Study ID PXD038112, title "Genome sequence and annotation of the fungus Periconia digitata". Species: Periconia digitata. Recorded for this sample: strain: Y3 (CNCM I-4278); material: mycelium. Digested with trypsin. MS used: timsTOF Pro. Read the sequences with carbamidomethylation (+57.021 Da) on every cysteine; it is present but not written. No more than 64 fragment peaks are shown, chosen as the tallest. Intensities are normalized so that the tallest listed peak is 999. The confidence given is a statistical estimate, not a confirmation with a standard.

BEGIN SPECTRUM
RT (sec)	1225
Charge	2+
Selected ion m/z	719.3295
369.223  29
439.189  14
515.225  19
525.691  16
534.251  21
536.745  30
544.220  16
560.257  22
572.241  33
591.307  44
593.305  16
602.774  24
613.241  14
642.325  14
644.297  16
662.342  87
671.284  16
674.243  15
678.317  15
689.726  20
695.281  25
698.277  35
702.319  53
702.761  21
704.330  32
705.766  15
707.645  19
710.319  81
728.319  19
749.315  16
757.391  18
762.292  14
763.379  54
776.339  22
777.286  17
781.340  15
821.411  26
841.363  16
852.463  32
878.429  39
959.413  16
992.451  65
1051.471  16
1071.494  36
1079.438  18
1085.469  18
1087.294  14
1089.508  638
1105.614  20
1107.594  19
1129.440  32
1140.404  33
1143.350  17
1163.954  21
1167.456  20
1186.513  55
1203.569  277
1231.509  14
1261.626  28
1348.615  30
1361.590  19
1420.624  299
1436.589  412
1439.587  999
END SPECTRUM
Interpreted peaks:
ion	m/z
y10-NH3²⁺	536.745
b5	560.257
y5	591.307
y6	662.342
precursor-H2O²⁺	710.319
y8	878.429
y9	992.451
y10-H2O	1071.494
y10	1089.508
y11-NH3	1186.513
y11	1203.569
Suggested sequence: SFNPNDTADLTSR [99%]
Modified residues: none; Formula: C59H92N18O24; Calculated monoisotopic mass: 1436.6532 Da; Error: -6.1 ppm; Share of listed intensity explained: 33%; Bonds covered: 6 of 12; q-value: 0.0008; Protein: Tricalbin (PDIGIT_LOCUS7504, A0A9W4XJP3); Order taken from the database: S1-F2, D6-T7, D9-R13